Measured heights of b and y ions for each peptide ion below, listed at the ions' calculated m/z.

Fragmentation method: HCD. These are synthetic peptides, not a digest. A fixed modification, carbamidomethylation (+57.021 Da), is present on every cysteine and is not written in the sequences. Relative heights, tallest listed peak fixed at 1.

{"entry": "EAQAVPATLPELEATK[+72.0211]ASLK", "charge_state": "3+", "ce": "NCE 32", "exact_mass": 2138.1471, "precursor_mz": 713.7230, "mz": [147.113, 201.087, 260.197, 329.146, 347.229, 360.219, 400.183, 418.266, 499.251, 581.322, 596.304, 618.382, 629.848, 667.341, 686.390, 719.430, 768.389, 790.467, 820.959, 919.509, 940.486, 978.525, 1032.594, 1107.568, 1161.636, 1220.652, 1258.689, 1371.773, 1472.821, 1640.911], "intensity": [0.34, 0.07, 0.15, 0.24, 0.18, 0.11, 0.62, 0.18, 0.53, 0.02, 0.07, 0.21, 0.80, 0.07, 0.10, 0.35, 0.15, 0.32, 0.10, 0.42, 0.04, 0.01, 0.52, 0.05, 0.13, 0.01, 1.00, 0.05, 0.02, 0.03], "ann": ["y1", "b2", "y2", "b3", "y3", "y6^2", "b4", "y4", "b5", "y10^2", "b6", "y5", "y11^2", "b7", "y12^2", "y6", "b8", "y7", "y15^2", "y8", "b18^2", "b10", "y9", "b11", "y10", "b12", "y11", "y12", "y13", "y15"]}

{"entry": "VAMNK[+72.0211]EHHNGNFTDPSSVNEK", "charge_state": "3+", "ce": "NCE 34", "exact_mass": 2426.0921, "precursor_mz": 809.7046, "mz": [147.113, 171.113, 390.198, 663.331, 726.328, 760.384, 976.458], "intensity": [0.21, 0.34, 0.38, 0.21, 0.20, 1.00, 0.22], "ann": ["y1", "b2", "y3", "y6", "b12^2", "y7", "y9"]}

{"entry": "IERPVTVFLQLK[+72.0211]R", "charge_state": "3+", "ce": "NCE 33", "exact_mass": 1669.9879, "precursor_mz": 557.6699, "mz": [175.119, 243.134, 244.663, 298.182, 308.692, 348.706, 365.235, 375.235, 398.240, 399.235, 438.769, 471.774, 488.319, 528.316, 595.356, 616.378, 696.404, 714.938, 729.462, 779.459, 795.472, 876.530, 942.541, 975.599, 1055.625, 1076.646, 1183.683], "intensity": [0.23, 0.01, 0.02, 0.01, 0.02, 0.05, 0.04, 0.26, 0.04, 0.08, 0.01, 0.03, 0.54, 0.01, 0.08, 1.00, 0.38, 0.01, 0.60, 0.04, 0.72, 0.43, 0.57, 0.03, 0.09, 0.01, 0.04], "ann": ["y1", "b2", "y3^2", "b5^2", "y4^2", "b6^2", "y5^2", "y2", "b7^2", "b3", "y6^2", "b8^2", "y3", "b9^2", "b5", "y4", "b6", "y11^2", "y5", "y12^2", "b7", "y6", "b8", "y7", "b9", "y8", "b10"]}

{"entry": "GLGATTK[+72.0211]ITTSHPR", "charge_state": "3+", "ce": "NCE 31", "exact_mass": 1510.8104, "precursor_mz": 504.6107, "mz": [171.113, 175.119, 228.134, 248.635, 272.172, 299.171, 349.683, 400.219, 406.225, 409.231, 496.263, 501.267, 506.283, 556.807, 597.310, 607.330, 642.849, 671.360, 698.358, 701.383, 811.442, 814.467, 915.515, 1011.558, 1112.606, 1213.654], "intensity": [0.70, 0.28, 0.38, 0.02, 0.67, 0.09, 0.03, 0.01, 0.04, 0.16, 0.32, 0.01, 0.21, 0.20, 0.36, 0.29, 0.06, 0.57, 1.00, 0.02, 0.71, 0.01, 0.01, 0.24, 0.09, 0.02], "ann": ["b2", "y1", "b3", "y4^2", "y2", "b4", "y6^2", "b5", "y7^2", "y3", "y4", "b6", "y8^2", "y9^2", "y5", "y10^2", "y11^2", "y12^2", "y6", "b7", "y7", "b8", "b9", "y8", "y9", "y10"]}

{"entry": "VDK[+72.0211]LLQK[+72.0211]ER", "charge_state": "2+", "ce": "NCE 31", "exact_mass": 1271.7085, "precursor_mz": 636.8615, "mz": [175.119, 215.103, 304.162, 316.672, 321.197, 385.226, 415.219, 504.278, 528.303, 529.814, 632.336, 641.387, 745.420, 769.445, 858.504, 1058.620, 1173.647], "intensity": [1.00, 0.16, 0.40, 0.01, 0.07, 0.02, 0.82, 0.86, 0.11, 0.11, 0.62, 0.01, 0.71, 0.02, 0.50, 0.17, 0.16], "ann": ["y1", "b2", "y2", "y4^2", "b5^2", "b6^2", "b3", "y3", "b4", "y7^2", "y4", "b5", "y5", "b6", "y6", "y7", "y8"]}

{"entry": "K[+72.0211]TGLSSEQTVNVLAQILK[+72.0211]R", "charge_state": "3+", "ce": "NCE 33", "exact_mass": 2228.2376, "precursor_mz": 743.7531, "mz": [175.119, 302.171, 359.193, 375.235, 388.195, 452.225, 472.277, 488.319, 502.748, 552.283, 559.309, 601.403, 609.304, 658.838, 729.462, 775.383, 800.499, 903.442, 913.583, 1004.490, 1012.651, 1103.558, 1126.694, 1217.601, 1225.763, 1316.669, 1326.810], "intensity": [0.31, 0.14, 0.08, 0.23, 0.02, 0.04, 0.12, 0.29, 0.13, 0.03, 0.03, 0.27, 0.04, 0.28, 0.41, 0.11, 1.00, 0.18, 0.83, 0.11, 0.17, 0.07, 0.60, 0.16, 0.04, 0.06, 0.04], "ann": ["y1", "b2", "b3", "y2", "b7^2", "b8^2", "b4", "y3", "b9^2", "b10^2", "b5", "y4", "b11^2", "b12^2", "y5", "b7", "y6", "b8", "y7", "b9", "y8", "b10", "y9", "b11", "y10", "b12", "y11"]}

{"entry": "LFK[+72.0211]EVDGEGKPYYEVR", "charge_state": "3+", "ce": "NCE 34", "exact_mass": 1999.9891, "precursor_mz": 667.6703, "mz": [175.119, 261.160, 274.187, 413.708, 461.276, 506.267, 566.293, 599.299, 656.812, 706.346, 729.357, 770.868, 826.409, 870.926, 944.460, 954.504, 1011.526, 1140.568, 1197.590, 1312.617, 1411.685, 1540.728], "intensity": [0.14, 0.06, 0.12, 0.07, 0.09, 0.03, 0.10, 0.05, 0.10, 0.07, 0.07, 0.18, 1.00, 0.15, 0.04, 0.06, 0.17, 0.05, 0.14, 0.15, 0.06, 0.06], "ann": ["y1", "b2", "y2", "y6^2", "b3", "y8^2", "y4", "y10^2", "y11^2", "y12^2", "y5", "y13^2", "y6", "y14^2", "y15^2", "y7", "y8", "y9", "y10", "y11", "y12", "y13"]}

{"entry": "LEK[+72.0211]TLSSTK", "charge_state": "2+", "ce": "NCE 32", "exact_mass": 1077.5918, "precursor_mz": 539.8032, "mz": [147.113, 243.134, 248.160, 335.193, 418.740, 422.225, 443.250, 483.261, 535.309, 544.298, 636.356, 836.472, 965.515], "intensity": [0.37, 0.46, 0.12, 0.07, 0.11, 0.40, 0.20, 0.08, 0.33, 0.04, 0.77, 1.00, 0.27], "ann": ["y1", "b2", "y2", "y3", "y7^2", "y4", "b3", "y8^2", "y5", "b4", "y6", "y7", "y8"]}

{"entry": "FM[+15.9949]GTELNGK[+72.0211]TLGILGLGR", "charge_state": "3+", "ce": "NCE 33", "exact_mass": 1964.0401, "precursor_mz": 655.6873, "mz": [175.119, 232.140, 258.169, 295.111, 345.224, 352.133, 402.246, 453.180, 515.330, 582.223, 628.414, 685.436, 695.307, 798.520, 809.350, 866.371, 899.567, 1099.683, 1156.705], "intensity": [0.20, 0.12, 0.03, 0.08, 0.04, 0.03, 0.53, 0.05, 0.55, 0.07, 0.15, 1.00, 0.05, 0.32, 0.04, 0.09, 0.44, 0.03, 0.04], "ann": ["y1", "y2", "y5^2", "b2", "y3", "b3", "y4", "b4", "y5", "b5", "y6", "y7", "b6", "y8", "b7", "b8", "y9", "y10", "y11"]}

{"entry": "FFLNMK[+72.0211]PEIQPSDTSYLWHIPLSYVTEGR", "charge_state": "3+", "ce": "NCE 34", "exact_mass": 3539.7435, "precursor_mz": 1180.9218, "mz": [175.119, 181.095, 232.140, 295.144, 408.228, 427.217, 462.231, 522.271, 561.299, 653.312, 724.362, 811.394, 853.428, 961.494, 1021.531, 1111.050, 1134.615, 1271.674, 1344.669, 1417.718, 1457.754, 1570.838], "intensity": [0.12, 0.05, 0.10, 0.22, 0.05, 0.03, 0.02, 0.08, 0.04, 0.14, 0.04, 0.08, 0.06, 0.04, 1.00, 0.15, 0.19, 0.23, 0.27, 0.03, 0.15, 0.06], "ann": ["y1", "y3^2", "y2", "b2", "b3", "b6^2", "y4", "b4", "y5", "b5", "y6", "y7", "b6", "y16^2", "y9", "y19^2", "y10", "y11", "y23^2", "b11", "y12", "y13"]}

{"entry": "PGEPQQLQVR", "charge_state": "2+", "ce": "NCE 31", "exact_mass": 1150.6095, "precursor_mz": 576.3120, "mz": [155.081, 175.119, 274.187, 284.124, 381.177, 386.227, 402.246, 434.754, 509.235, 515.330, 637.294, 643.389, 750.378, 771.447, 868.500, 878.437, 977.505, 997.543, 1054.564], "intensity": [0.68, 0.54, 0.06, 0.62, 0.11, 0.01, 0.13, 0.48, 0.13, 0.14, 0.06, 0.20, 0.03, 0.06, 1.00, 0.02, 0.01, 0.04, 0.25], "ann": ["b2", "y1", "y2", "b3", "b4", "y6^2", "y3", "y7^2", "b5", "y4", "b6", "y5", "b7", "y6", "y7", "b8", "b9", "y8", "y9"]}

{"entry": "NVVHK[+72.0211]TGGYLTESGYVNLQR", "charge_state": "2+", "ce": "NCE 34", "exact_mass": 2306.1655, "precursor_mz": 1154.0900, "mz": [175.119, 214.119, 303.178, 313.187, 416.262, 450.246, 1065.532, 1556.770, 1657.818], "intensity": [1.00, 0.33, 0.24, 0.20, 0.31, 0.39, 0.23, 0.53, 0.58], "ann": ["y1", "b2", "y2", "b3", "y3", "b4", "y9", "y14", "y15"]}

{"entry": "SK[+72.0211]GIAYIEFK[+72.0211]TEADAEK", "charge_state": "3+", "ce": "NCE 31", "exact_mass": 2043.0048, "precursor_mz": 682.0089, "mz": [147.113, 173.092, 265.153, 276.155, 345.177, 347.193, 382.177, 403.226, 458.261, 462.219, 482.235, 529.298, 533.257, 555.769, 662.299, 692.361, 758.364, 763.347, 793.883, 805.445, 850.425, 934.488, 949.457, 963.463, 1081.556, 1110.531, 1239.574], "intensity": [0.58, 0.01, 0.01, 0.12, 0.21, 0.22, 0.07, 0.18, 0.30, 0.09, 0.21, 0.23, 0.35, 0.33, 0.16, 0.20, 0.04, 1.00, 0.02, 0.14, 0.05, 0.24, 0.16, 0.40, 0.03, 0.31, 0.11], "ann": ["y1", "b3^2", "b5^2", "y2", "b3", "y3", "y7^2", "b7^2", "b4", "y4", "y8^2", "b5", "y5", "y9^2", "y6", "b6", "y12^2", "y7", "y13^2", "b7", "y14^2", "b8", "b16^2", "y8", "b9", "y9", "y10"]}

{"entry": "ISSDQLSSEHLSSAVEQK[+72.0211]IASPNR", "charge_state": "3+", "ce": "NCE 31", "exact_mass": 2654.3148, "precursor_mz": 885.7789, "mz": [175.119, 201.123, 288.155, 289.162, 329.188, 386.215, 403.182, 473.247, 531.241, 542.749, 544.284, 557.796, 599.291, 644.325, 657.368, 686.323, 721.842, 731.357, 771.376, 857.484, 919.474, 985.543, 999.984, 1006.506, 1063.048, 1084.491, 1114.585, 1184.591, 1213.654, 1284.607, 1371.723, 1541.744, 1798.845], "intensity": [0.63, 0.49, 0.04, 0.06, 0.23, 0.41, 0.09, 0.64, 0.18, 0.03, 1.00, 0.03, 0.23, 0.13, 0.56, 0.04, 0.02, 0.04, 0.01, 0.50, 0.04, 0.11, 0.11, 0.07, 0.09, 0.06, 0.11, 0.03, 0.22, 0.03, 0.04, 0.04, 0.09], "ann": ["y1", "b2", "b3", "y2", "y6^2", "y3", "b4", "y4", "b5", "b10^2", "y5", "y9^2", "b11^2", "b6", "y6", "b13^2", "b14^2", "b7", "b15^2", "y7", "y16^2", "y8", "b18^2", "y18^2", "y19^2", "b10", "y9", "y21^2", "y10", "b12", "y12", "b15", "b17"]}